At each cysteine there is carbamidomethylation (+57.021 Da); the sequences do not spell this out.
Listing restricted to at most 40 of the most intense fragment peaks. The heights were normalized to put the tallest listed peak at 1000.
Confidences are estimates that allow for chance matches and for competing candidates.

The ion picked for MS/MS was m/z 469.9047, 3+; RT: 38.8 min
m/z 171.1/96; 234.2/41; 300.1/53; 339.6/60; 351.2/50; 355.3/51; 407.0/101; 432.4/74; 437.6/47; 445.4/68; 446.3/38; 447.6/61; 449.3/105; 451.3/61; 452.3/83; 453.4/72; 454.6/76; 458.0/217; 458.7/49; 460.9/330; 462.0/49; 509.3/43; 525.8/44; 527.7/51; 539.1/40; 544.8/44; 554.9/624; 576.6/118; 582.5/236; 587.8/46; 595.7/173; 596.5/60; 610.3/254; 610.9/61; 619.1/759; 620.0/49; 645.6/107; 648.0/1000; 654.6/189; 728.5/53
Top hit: LGEPKYDLEESK (confidence 99%)
Calculated mass: 1406.6929 Da | Mass error: -0.5 ppm | Cleavages seen: 5 of 11 | Protein's organism: Staphylococcus aureus | Residues whose order the peaks leave open: P4-L8, S11-K12
Peak identities:
m/z 171.1/96 = b2; 234.2/41 = y2; 300.1/53 = b3; 339.6/60 = ?; 351.2/50 = ?; 355.3/51 = ?; 407.0/101 = ?; 432.4/74 = ?; 437.6/47 = ?; 445.4/68 = ?; 446.3/38 = ?; 447.6/61 = ?; 449.3/105 = ?; 451.3/61 = ?; 452.3/83 = ?; 453.4/72 = ?; 454.6/76 = ?; 458.0/217 = ?; 458.7/49 = b8^2+; 460.9/330 = ?; 462.0/49 = ?; 509.3/43 = ?; 525.8/44 = ?; 527.7/51 = ?; 539.1/40 = ?; 544.8/44 = ?; 554.9/624 = y9^2+; 576.6/118 = ?; 582.5/236 = ?; 587.8/46 = b10^2+; 595.7/173 = ?; 596.5/60 = ?; 610.3/254 = y10-H2O^2+; 610.9/61 = ?; 619.1/759 = y10^2+; 620.0/49 = ?; 645.6/107 = ?; 648.0/1000 = y11^2+; 654.6/189 = ?; 728.5/53 = ?

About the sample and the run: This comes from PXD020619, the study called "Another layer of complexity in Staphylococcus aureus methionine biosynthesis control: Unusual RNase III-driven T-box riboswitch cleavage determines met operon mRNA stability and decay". This one is from Staphylococcus aureus subsp. aureus str. Newman. Sample details: strain: Newman; material: cells; medium: chemically defined medium without methionine; treatment: methionine addition after methionine deprivation; dose: 10 mM methionine; time: 240 min after methionine addition; method: Orbitrap Elite, label-free. Peptides were produced with trypsin as the protease. How were the ions fragmented? By CID. Fragments were measured at unit resolution, so match them within 0.5 m/z.